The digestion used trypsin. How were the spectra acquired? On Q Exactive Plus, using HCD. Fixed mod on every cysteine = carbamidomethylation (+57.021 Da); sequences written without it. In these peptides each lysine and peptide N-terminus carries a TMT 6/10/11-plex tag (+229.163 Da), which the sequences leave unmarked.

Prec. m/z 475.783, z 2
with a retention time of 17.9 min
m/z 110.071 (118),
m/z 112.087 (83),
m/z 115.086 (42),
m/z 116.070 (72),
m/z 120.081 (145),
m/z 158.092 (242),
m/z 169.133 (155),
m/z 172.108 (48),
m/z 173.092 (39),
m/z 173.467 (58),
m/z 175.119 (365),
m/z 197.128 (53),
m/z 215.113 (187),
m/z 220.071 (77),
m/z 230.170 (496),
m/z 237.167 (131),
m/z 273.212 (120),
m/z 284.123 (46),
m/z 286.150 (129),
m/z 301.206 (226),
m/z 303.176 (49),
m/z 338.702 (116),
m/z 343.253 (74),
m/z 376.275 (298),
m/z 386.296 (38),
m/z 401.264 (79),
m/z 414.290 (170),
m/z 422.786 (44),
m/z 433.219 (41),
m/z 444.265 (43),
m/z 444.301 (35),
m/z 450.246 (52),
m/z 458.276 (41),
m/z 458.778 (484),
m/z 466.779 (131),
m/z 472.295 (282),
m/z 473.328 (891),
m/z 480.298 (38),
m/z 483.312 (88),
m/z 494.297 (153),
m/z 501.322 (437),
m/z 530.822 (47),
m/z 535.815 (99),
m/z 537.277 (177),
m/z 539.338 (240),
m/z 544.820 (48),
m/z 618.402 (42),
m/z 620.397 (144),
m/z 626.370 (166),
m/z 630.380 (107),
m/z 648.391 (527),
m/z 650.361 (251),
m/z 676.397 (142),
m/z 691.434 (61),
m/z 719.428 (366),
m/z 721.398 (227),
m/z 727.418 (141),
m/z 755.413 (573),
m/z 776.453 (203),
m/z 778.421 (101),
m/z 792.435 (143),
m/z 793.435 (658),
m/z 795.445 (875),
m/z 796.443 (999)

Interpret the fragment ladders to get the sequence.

Charge 2+ and m/z 475.783 put the neutral mass of the precursor at 949.551 Da.

y series, reading in from the C-terminus, initial value water plus a proton (19.018):
y1 175.119: +156.101 = R
y 303.176: +128.057 = a gap, perhaps Q, or A + G
y 450.246: +147.070 = F
y 537.277: +87.031 = S
y 650.361: +113.084 = L/I
From: last y ion; to: whole peptide (MH+); difference: 300.20 = A with the terminal +229.16

b fragments, read from the N-terminus, starting with one proton (1.007):
b1 301.206: +300.199 = A with the terminal +229.16
b2 414.290: +113.084 = L/I
b3 501.322: +87.032 = S
b4 648.391: +147.069 = F
b5 719.428: +71.037 = A
b6 776.453: +57.025 = G
Last b ion to whole peptide (MH+, less water): 156.10 = R

Peptide matched to the spectrum: ALSFAGR, computed mass 949.555 Da. These steps cannot tell L from I.

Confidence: 99%
Interpreted peaks: imm. R-NH3 = 112.087; imm. F = 120.081; y1-NH3 = 158.092; y1 = 175.119; y2-NH3 = 215.113; tag ion = 230.170; a1 = 273.212; y3-NH3 = 286.150; b1 = 301.206; y3 = 303.176; a2 = 386.296; b2 = 414.290; y4-NH3 = 433.219; y4 = 450.246; precursor-H2O++ = 466.779; a3 = 473.328; b3-H2O = 483.312; b3 = 501.322; y5 = 537.277; a4 = 620.397; b4-H2O = 630.380; b4 = 648.391; y6 = 650.361; a5 = 691.434; b5 = 719.428; b6 = 776.453